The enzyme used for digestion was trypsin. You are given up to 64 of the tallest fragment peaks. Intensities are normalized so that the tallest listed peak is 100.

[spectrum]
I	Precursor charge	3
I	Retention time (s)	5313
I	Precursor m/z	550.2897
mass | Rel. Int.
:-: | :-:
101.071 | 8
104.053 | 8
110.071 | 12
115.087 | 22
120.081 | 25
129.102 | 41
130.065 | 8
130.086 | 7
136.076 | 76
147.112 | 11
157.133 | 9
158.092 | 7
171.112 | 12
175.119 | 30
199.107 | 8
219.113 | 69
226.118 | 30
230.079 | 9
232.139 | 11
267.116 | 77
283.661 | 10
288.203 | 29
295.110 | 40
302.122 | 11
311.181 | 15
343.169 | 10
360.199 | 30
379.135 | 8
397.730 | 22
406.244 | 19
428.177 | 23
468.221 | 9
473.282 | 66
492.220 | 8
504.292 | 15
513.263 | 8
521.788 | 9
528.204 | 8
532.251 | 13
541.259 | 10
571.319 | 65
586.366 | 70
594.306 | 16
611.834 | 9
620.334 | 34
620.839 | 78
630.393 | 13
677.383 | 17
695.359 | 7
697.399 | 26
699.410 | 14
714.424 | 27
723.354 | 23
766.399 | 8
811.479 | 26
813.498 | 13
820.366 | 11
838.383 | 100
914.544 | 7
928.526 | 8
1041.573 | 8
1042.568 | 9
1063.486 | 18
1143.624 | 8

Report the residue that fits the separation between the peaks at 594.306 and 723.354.
The gap is 129.048, which matches glutamate (E), residue mass 129.043.

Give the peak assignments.
- 101.071: imm Q
- 158.092: y1-NH3
- 175.119: y1
- 232.139: y2
- 311.181: b3
- 343.169: y3-NH3
- 360.199: y3
- 397.730: y7-NH3++
- 406.244: y7++
- 468.221: b8++
- 473.282: y4
- 532.251: b9++
- 586.366: y5
- 594.306: b5
- 695.359: a6
- 697.399: y6-NH3
- 714.424: y6
- 723.354: b6
- 811.479: y7
- 820.366: b7-H2O
- 838.383: b7
- 1063.486: b9

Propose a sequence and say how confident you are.
GPRPWEDPQLLQGR (confident)

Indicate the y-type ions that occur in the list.
y1, y2, y3, y4, y5, y6 and y7.

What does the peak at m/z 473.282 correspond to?
The identity of the m/z 473.282 peak is y4: the last 4 residues (LQGR), charge 1+.

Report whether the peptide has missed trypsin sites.
Count: 0.